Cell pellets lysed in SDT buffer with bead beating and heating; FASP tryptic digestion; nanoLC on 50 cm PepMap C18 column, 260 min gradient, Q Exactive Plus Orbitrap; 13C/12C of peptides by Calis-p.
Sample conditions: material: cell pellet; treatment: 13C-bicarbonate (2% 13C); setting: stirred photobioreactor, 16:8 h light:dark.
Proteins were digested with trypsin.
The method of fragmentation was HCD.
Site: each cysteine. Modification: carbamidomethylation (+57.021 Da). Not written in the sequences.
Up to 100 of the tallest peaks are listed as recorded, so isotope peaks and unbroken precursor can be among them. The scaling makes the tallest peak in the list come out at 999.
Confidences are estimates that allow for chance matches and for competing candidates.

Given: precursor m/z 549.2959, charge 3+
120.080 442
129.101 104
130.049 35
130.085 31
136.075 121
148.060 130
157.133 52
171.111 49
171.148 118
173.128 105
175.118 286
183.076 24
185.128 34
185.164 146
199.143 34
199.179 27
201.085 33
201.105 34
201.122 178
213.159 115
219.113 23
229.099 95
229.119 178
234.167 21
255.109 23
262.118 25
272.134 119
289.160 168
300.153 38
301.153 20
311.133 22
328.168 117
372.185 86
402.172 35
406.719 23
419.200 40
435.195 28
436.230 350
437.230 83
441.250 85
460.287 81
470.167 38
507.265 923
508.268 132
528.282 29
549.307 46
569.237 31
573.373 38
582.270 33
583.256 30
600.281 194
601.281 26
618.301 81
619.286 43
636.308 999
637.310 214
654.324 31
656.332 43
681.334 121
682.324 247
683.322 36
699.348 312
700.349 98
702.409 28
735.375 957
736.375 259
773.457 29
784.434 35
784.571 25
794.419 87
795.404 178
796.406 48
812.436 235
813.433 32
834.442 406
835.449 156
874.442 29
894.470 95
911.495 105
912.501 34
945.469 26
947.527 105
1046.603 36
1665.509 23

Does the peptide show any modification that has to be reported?
Modifications to report: none.

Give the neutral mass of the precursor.
The calculation (m/z − 1.00728) × 3 returns 1644.866 Da.

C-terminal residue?
Residue: arginine (R).

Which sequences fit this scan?
LGNSPMVLVVEAFNR, probability 0.99

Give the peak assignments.
175.118 y1, 289.160 y2, 436.230 y3, 507.265 y4, 636.308 y5, 735.375 y6, 834.442 y7, 947.527 y8, 1046.603 y9, 171.111 b2, 372.185 b4, 600.281 b6, 699.348 b7, 812.436 b8, 911.495 b9, 272.134 y2-NH3, 419.200 y3-NH3, 618.301 y5-H2O, 619.286 y5-NH3, 582.270 b6-H2O, 583.256 b6-NH3, 681.334 b7-H2O, 682.324 b7-NH3, 794.419 b8-H2O, 795.404 b8-NH3, 894.470 b9-NH3, 784.434 a8, 171.148 VV-CO internal, 183.076 EA-H2O internal, 185.164 VL-CO internal, 199.143 VV internal, 201.085 EA internal, 201.105 PM-CO internal, 201.122 VE-CO internal, 213.159 VL internal, 219.113 AF internal, 229.099 PM internal, 229.119 VE internal, 262.118 FN internal, 300.153 VEA internal, 328.168 PMV internal, 441.250 PMVL internal, 120.080 imm F, 437.230 y3 M+1, 508.268 y4 M+1, 601.281 b6 M+1, 637.310 y5 M+1, 683.322 b7-NH3 M+1, 700.349 b7 M+1, 736.375 y6 M+1, 796.406 b8-NH3 M+1, 813.433 b8 M+1, 835.449 y7 M+1, 912.501 b9 M+1